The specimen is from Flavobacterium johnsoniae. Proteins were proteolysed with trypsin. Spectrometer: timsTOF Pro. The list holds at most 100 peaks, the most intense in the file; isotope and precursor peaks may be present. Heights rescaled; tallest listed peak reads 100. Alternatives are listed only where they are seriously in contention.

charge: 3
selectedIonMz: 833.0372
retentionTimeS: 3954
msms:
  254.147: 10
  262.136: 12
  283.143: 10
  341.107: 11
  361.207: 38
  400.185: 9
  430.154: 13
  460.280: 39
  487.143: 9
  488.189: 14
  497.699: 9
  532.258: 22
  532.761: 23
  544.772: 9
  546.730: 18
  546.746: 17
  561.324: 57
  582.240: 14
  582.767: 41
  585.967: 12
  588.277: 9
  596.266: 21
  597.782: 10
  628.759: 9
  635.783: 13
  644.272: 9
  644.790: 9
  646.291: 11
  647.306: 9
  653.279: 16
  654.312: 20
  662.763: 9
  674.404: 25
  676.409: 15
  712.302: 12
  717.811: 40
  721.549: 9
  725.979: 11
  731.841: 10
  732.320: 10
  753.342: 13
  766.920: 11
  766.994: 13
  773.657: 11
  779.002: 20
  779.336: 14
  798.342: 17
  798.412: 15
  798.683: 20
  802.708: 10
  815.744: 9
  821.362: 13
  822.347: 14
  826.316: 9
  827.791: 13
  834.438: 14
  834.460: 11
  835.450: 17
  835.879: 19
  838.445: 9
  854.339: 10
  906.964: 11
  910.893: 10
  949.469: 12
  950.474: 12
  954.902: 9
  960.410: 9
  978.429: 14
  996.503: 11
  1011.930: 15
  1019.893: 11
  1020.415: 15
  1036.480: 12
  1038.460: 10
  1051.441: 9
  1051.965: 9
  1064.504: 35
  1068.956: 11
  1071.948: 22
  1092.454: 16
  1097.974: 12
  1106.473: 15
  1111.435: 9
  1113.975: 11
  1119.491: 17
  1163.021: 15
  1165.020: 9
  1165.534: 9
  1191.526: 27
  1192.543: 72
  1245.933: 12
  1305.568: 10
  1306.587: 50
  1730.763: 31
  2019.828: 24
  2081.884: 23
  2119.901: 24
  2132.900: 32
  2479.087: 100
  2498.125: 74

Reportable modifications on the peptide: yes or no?
Affirmative: carbamidomethylation on C8 and carbamidomethylation on C16.

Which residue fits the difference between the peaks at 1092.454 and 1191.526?
gap=99.072; residue=valine (V); residue mass=99.068

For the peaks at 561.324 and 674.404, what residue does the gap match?
Gap 113.080: leucine or isoleucine (L/I), residue mass 113.084.

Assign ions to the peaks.
262.136 y2; 361.207 y3; 460.280 y4; 561.324 y5; 674.404 y6; 949.469 y8; 532.258 y9(2+); 1192.543 y10; 1306.587 y11; 731.841 y13(2+); 1163.021 y20(2+); 978.429 b8; 1092.454 b10; 546.730 b10(2+); 1191.526 b11; 596.266 b11(2+); 1305.568 b12; 653.279 b12(2+); 717.811 b13(2+); 1068.956 b19(2+); 588.277 y10-17(2+); 644.790 y11-18(2+); 254.147 b3-18; 960.410 b8-18; 644.272 b12-18(2+); 2019.828 b18-18; 2119.901 b19-17; 400.185 internal-GVNE; 532.761 y9(2+) iso1; 950.474 y8 iso1

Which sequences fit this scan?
{"ATVFDHFC(cam)GGVNENDC(cam)LTVVDK": "highly likely"}

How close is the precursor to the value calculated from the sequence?
Using the theoretical m/z of 833.0423, one obtains an error of -6.1 ppm.